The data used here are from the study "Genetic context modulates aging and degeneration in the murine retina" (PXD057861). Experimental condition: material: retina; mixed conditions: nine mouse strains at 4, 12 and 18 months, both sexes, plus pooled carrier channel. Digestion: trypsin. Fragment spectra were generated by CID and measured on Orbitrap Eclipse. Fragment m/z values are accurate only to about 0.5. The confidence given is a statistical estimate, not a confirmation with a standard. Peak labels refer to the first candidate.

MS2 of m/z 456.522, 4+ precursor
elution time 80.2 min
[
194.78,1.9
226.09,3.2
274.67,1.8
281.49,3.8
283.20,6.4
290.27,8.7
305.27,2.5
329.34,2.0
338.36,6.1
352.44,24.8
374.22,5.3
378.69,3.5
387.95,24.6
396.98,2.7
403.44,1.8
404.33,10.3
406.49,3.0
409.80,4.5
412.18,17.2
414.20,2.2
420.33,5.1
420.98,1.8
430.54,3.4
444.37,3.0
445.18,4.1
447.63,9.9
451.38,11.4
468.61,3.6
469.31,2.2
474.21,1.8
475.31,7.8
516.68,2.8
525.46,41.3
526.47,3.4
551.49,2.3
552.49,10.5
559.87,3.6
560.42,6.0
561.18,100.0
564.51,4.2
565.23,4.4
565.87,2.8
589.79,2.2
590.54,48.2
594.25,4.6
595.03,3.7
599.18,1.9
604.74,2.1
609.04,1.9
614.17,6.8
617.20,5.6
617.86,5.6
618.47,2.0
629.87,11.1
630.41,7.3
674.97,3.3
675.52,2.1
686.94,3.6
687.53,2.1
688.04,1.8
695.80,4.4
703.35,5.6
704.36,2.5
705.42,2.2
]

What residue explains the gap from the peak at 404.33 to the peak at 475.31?
With a residue mass of 71.04, alanine (A) matches the gap of 70.98.

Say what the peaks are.
y1 +K(+304.21) = 451.38; y6²⁺ = 525.46; y7²⁺ +A = 561.18; y8³⁺ +I = 412.18; y9²⁺ +D = 674.97; b1 +(+304.21)-V = 404.33; b2 +A = 475.31; b3 +D = 590.54; b4²⁺ +I = 352.44; b5²⁺ +A = 387.95; b9²⁺ = 629.87; b10²⁺ +N = 686.94

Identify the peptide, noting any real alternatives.
(+304.21)-VADIALHYANK(+304.21) - 99%

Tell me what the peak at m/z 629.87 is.
m/z 629.87 is identified as b9²⁺, representing the first 9 residues (VADIALHYA), charge 2+.